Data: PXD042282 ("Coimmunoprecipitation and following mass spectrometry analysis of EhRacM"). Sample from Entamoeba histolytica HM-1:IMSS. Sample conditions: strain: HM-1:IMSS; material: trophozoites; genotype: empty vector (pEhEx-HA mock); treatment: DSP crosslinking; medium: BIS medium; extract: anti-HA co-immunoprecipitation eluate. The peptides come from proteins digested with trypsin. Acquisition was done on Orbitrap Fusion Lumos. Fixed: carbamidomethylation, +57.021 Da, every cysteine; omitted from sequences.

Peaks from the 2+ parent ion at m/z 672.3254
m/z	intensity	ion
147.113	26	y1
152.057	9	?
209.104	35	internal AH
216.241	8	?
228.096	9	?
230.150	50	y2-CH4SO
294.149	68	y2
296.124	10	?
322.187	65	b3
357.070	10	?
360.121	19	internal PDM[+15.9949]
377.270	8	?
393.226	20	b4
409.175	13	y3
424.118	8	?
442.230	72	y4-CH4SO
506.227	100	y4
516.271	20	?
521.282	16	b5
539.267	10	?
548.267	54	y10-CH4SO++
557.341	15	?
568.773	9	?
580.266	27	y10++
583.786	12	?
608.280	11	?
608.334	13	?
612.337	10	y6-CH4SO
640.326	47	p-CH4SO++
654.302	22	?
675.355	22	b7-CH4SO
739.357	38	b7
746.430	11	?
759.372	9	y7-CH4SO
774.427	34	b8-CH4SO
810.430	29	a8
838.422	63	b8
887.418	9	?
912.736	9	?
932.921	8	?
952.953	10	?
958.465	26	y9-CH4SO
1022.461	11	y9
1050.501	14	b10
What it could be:
- IAHAQM[+15.9949]AVPDM[+15.9949]K [99%]
Mods: oxidation on M6 and oxidation on M11
Elemental formula: C56H94N16O18S2
Precursor mass error: -0.8 ppm
Matched intensity: 80%
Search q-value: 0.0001